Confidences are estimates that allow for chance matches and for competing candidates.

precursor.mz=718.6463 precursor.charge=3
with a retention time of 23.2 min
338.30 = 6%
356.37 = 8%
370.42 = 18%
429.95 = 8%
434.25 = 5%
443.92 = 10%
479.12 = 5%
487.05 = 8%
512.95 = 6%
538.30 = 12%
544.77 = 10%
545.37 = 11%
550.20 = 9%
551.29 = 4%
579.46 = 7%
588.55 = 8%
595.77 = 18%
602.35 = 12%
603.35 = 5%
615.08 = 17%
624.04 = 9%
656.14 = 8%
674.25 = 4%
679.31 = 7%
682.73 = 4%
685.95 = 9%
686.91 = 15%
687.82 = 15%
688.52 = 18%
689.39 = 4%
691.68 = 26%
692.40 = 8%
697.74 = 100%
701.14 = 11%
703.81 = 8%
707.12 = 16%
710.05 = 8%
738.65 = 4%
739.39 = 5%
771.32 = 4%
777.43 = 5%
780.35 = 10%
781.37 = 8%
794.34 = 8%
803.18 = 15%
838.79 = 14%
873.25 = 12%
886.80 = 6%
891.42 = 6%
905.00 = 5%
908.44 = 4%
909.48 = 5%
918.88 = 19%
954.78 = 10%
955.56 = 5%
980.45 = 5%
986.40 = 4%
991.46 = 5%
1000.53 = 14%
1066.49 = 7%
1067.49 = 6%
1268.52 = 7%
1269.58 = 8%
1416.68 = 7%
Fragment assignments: 479.12 (y3 +C[Carbamidomethyl]YH), 550.20 (y4 +A), 679.31 (y5 +E), 780.35 (y6 +T), 908.44 (y7 +Q), 1066.49 (y9 +SA), 1268.52 (y11 +SD), 434.25 (b2 +[TMT6plex]-GM[Oxidation]), 602.35 (b4 +PA), 739.39 (b5 +H), 370.42 (b5^2), 443.92 (b6^2 +F), 544.77 (b8^2 +SD), 588.55 (b9^2 +S), 624.04 (b10^2 +A), 687.82 (b11^2 +Q), 738.65 (b12^2 +T), 803.18 (b13^2 +E), 838.79 (b14^2 +A), 918.88 (b15^2 +C[Carbamidomethyl]), 891.42 (y7-NH3), 579.46 (b9-H2O^2), 615.08 (b10-H2O^2), 909.48 (b15-H2O^2), 551.29 (y4 iso1), 603.35 (b4 iso1)
Likeliest peptide: [TMT6plex]-GM[Oxidation]PAHFSDSAQTEAC[Carbamidomethyl]YH (99%)
Formula: C88[13C]4H133N24[15N]O31S2 | Monoisotopic mass: 2152.9145 Da | Matched intensity: 36% | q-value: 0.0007 | Source protein: Fermitin family homolog 3 (FERMT3, Q86UX7) | Residues: 180-196 | Precursor neutral mass: 2152.917 Da | Specificity: one end was not made by the enzyme

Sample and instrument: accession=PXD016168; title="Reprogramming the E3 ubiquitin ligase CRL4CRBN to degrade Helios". Sample origin: Homo sapiens. Sample conditions: run type: fraction series; strain: Jurkat; material: cells; health: T-cell acute lymphoblastic leukemia cell line; time: 4 hours; tmt channels: vehicle (DMSO) x3, ALV1 1 µM, ALV2 1 µM; fraction: 15. The digesting enzyme was trypsin. The spectra come from Orbitrap Fusion Lumos, and fragmentation was by CID. MS2 resolution: low (0.5 m/z tolerance).